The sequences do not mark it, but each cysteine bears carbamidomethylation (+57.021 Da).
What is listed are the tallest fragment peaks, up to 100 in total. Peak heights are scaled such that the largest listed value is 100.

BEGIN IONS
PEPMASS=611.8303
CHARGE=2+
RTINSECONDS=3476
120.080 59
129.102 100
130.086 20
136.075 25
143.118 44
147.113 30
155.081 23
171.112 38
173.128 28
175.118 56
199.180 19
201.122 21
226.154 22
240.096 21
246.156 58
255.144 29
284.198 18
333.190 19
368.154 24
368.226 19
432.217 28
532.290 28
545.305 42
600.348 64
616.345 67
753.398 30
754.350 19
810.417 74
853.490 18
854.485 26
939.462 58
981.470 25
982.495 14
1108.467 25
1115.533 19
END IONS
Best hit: GLLEGHALGEAR (very high)
Modified residues: none
Formula: C52H87N17O17
Calculated mass: 1221.6466 Da
Mass error: -0.4 ppm
Share of listed intensity explained: 42%
Cleavages seen: 9 of 11
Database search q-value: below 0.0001
Order taken from the database: G1-L2, G9-E10
Peak identities:
| m/z | ion |
|---|---|
| 175.118 | y1+ |
| 246.156 | y2+ |
| 432.217 | y4+ |
| 545.305 | y5+ |
| 616.345 | y6+ |
| 753.398 | y7+ |
| 810.417 | y8+ |
| 939.462 | y9+ |
| 171.112 | b2+ |
| 284.198 | b3+ |
| 143.118 | a2+ |

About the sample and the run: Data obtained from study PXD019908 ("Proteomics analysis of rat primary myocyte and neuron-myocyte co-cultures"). The sample analysed here came from Rattus norvegicus. The digesting enzyme was trypsin. Run on Q Exactive.